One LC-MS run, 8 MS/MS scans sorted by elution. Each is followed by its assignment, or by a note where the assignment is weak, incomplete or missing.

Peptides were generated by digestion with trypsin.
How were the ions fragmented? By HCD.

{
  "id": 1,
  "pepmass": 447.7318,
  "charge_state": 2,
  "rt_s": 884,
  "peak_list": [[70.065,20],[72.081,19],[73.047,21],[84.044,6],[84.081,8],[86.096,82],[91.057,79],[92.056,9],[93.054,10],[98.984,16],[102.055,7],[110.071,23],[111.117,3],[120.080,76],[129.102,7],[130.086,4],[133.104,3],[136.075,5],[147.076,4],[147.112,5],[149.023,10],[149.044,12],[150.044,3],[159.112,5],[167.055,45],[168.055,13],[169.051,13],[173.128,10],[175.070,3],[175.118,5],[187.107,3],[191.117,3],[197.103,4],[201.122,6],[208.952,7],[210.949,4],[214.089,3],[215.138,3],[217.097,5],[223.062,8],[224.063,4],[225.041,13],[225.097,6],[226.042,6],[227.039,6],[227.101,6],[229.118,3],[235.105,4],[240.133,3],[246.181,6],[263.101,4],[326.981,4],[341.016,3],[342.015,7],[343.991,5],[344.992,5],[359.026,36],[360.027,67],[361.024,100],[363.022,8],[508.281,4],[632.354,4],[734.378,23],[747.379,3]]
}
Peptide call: FDGTVEVK [45%]
Measured neutral mass: 893.449 Da
Explained peaks: y1 at 147.112, y2 at 246.181, y6 at 632.354, y7 at 747.379, b2 at 263.101, y1-H2O at 129.102, y1-NH3 at 130.086, a2 at 235.105, immonium V at 72.081, immonium E-H2O at 84.044, immonium K-NH3 at 84.081, immonium E at 102.055, immonium F at 120.080

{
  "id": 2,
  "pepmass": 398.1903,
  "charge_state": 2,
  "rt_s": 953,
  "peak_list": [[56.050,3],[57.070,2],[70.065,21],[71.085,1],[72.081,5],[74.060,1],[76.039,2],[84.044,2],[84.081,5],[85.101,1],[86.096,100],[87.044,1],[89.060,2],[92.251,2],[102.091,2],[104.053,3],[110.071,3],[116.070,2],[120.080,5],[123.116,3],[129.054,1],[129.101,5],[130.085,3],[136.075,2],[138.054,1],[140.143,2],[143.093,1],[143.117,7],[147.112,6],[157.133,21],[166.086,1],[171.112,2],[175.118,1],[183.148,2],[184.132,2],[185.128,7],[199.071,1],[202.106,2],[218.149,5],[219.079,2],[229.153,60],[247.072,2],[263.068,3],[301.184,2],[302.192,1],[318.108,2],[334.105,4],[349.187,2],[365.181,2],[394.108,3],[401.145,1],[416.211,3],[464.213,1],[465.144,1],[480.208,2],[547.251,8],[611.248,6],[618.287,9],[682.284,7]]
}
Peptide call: LAM[Oxidation]DMAK [50%]; or LAMDM[Oxidation]AK [50%]
Localization is not certain.
Measured neutral mass: 794.366 Da
Explained peaks, taking the likeliest candidate: y1 at 147.112, y2 at 218.149, y3 at 349.187, y4 at 464.213, y5 at 611.248, y6 at 682.284, b2 at 185.128, y1-H2O at 129.101, y1-NH3 at 130.085, y5-CH4SO at 547.251, y6-CH4SO at 618.287, a2 at 157.133, AM[Oxidation] internal at 219.079, DM internal at 247.072, M[Oxidation]D internal at 263.068, DMA internal at 318.108, AM[Oxidation]D internal at 334.105, M[Oxidation]DM internal at 394.108, AM[Oxidation]DM internal at 465.144, immonium K-NH3 at 84.081, immonium L/I at 86.096, immonium M at 104.053

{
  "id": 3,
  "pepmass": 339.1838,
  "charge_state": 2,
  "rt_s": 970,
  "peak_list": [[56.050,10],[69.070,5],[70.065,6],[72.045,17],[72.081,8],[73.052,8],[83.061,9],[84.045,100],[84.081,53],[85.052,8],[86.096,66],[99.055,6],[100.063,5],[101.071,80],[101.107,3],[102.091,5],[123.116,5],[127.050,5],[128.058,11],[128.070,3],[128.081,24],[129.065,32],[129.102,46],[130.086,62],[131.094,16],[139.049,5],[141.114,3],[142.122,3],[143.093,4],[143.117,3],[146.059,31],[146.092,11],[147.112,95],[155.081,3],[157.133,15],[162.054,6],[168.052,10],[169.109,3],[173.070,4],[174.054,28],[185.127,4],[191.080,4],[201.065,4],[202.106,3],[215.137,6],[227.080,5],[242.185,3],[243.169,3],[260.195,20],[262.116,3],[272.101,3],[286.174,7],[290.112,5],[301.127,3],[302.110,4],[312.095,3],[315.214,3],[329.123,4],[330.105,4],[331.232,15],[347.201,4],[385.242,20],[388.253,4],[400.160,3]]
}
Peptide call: no reliable match
Measured neutral mass: 676.353 Da

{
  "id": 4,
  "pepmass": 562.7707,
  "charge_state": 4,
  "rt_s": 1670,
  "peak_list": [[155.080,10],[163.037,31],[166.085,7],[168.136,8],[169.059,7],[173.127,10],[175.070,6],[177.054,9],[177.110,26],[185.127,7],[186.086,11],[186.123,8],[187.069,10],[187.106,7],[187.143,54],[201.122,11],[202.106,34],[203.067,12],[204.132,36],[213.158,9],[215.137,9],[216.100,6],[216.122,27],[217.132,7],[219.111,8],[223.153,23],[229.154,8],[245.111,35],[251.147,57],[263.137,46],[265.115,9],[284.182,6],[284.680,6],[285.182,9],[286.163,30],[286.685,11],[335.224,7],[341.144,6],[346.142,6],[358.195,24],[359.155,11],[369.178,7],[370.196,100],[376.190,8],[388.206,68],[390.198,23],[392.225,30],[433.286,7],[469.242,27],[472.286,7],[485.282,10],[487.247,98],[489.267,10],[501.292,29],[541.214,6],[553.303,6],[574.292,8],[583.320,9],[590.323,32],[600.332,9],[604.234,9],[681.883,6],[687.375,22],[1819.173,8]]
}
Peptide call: HLHIVDSDGASDTHYIPGEGK [90%]
Intensity explained: 47%; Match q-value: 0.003; Measured neutral mass: 2247.054 Da; Residues whose order the peaks leave open: H1-L2, V5-D6, S7-Y15, G18-E19, G20-K21
Explained peaks: y2 at 204.132, y4 at 390.198, y5 at 487.247, y6 at 600.332, b2 at 251.147, b3 at 388.206, b4 at 501.292, b6^2 at 358.195, y2-H2O at 186.123, y2-NH3 at 187.106, y5-H2O at 469.242, b3-H2O at 370.196, a2 at 223.153, PG internal at 155.080, GE-H2O internal at 169.059, DS-CO internal at 175.070, GE internal at 187.069, DS internal at 203.067, IV internal at 213.158, PGEG internal at 341.144

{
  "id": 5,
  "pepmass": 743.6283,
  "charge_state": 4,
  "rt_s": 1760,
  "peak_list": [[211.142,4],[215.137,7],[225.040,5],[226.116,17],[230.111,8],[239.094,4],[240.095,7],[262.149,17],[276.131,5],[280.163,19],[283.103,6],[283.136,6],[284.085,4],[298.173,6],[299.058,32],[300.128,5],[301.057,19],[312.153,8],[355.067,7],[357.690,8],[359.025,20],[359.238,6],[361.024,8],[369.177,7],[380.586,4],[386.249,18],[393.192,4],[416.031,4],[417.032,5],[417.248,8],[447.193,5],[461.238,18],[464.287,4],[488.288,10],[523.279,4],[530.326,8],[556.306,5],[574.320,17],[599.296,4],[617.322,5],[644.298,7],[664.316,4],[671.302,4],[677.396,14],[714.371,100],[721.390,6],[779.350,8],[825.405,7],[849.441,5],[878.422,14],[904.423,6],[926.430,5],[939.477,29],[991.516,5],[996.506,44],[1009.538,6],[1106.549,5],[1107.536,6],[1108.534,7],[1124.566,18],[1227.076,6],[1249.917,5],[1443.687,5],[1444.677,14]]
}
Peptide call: AIPTVYLFQNGQPVDGFQGPQPEEAIR [90%]
Intensity explained: 51%; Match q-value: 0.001; Measured neutral mass: 2970.484 Da; Residues whose order the peaks leave open: A1-L7, F8-V14, D15-F17, P20-Q21, A25-R27
Explained peaks: y3 at 359.238, y4 at 488.288, y5 at 617.322, y6 at 714.371, y6^2 at 357.690, y8 at 939.477, y9 at 996.506, y10 at 1124.566, y13 at 1443.687, y20^2 at 1107.536, y7-NH3 at 825.405, y8-H2O^2 at 461.238, y10-H2O at 1106.549, y17-NH3^2 at 904.423, b5-H2O at 464.287, PTV-H2O internal at 280.163, GQP internal at 283.136, PTV internal at 298.173, QNG internal at 300.128, PVD internal at 312.153, PVDG internal at 369.177, PTVYL internal at 574.320, PVDGFQ internal at 644.298, PTVYLF internal at 721.390

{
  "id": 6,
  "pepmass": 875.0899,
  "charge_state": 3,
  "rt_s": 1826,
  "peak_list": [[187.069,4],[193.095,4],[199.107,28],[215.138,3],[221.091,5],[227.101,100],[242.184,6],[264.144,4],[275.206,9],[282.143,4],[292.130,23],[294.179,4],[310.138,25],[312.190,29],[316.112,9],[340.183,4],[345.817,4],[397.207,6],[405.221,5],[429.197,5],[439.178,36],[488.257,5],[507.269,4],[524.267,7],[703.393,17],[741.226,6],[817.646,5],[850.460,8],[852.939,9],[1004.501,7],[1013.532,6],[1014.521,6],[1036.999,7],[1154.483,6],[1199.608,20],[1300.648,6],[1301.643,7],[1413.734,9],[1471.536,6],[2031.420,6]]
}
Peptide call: [Gln->pyro-Glu]-QTPEIGYM[Oxidation]PGHLTWYFGEELKK [90%]
Intensity explained: 46%; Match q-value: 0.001; Measured neutral mass: 2622.248 Da; Residues whose order the peaks leave open: Q1-P3, I5-M8, P9-H11, G17-L20
Explained peaks: y2 at 275.206, y6 at 703.393, y7 at 850.460, y8 at 1013.532, y8^2 at 507.269, y9 at 1199.608, y10 at 1300.648, y11 at 1413.734, y14^2 at 852.939, b3 at 310.138, b4 at 439.178, b3-H2O at 292.130, a3 at 282.143, GEE internal at 316.112, PEI internal at 340.183, PEIG internal at 397.207, PGHL internal at 405.221, GEEL internal at 429.197, y10 iso1 at 1301.643

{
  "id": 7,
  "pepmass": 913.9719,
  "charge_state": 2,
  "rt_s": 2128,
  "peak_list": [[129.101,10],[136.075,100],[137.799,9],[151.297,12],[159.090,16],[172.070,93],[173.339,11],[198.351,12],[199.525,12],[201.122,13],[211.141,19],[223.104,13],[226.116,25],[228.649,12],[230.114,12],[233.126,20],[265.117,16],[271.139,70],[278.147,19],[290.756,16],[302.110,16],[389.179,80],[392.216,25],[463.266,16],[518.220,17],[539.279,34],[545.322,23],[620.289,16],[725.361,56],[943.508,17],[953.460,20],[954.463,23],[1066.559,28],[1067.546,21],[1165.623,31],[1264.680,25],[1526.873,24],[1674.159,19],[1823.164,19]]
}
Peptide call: GNVEYVVLLDWFSSAK [99%]
Intensity explained: 55%; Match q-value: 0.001; Measured neutral mass: 1825.929 Da; Residues whose order the peaks leave open: G1-N2, E4-Y5, L9-D10, S13-K16
Explained peaks: y4 at 392.216, y5 at 539.279, y6 at 725.361, y8 at 953.460, y9 at 1066.559, y10 at 1165.623, y11 at 1264.680, b2 at 172.070, b3 at 271.139, y1-H2O at 129.101, y2-NH3 at 201.122, DW internal at 302.110, immonium Y at 136.075, immonium W at 159.090, y8 iso1 at 954.463

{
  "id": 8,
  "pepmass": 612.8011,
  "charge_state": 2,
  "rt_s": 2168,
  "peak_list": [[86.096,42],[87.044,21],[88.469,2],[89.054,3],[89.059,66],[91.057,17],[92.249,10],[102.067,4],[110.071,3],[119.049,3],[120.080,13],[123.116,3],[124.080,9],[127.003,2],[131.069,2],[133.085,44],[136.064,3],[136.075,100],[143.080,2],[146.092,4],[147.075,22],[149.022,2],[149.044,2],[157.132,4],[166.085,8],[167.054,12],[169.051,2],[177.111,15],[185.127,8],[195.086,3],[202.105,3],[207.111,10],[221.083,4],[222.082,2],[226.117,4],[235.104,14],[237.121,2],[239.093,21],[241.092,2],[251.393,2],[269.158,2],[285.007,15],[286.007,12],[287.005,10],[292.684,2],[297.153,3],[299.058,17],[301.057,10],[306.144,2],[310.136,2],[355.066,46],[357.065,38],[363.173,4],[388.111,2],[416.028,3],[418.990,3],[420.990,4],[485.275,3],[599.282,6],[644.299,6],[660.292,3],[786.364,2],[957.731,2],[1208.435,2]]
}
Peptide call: LAAQEM[Oxidation]LAAYAG [90%]
Intensity explained: 26%; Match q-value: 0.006; Measured neutral mass: 1223.588 Da; Residues whose order the peaks leave open: L1-A2, A3-M6, L7-A9, A11-G12
Explained peaks: y2 at 147.075, y3 at 310.136, b2 at 185.127, b6 at 660.292, a2 at 157.132, AAY internal at 306.144, immonium L/I at 86.096, immonium Y at 136.075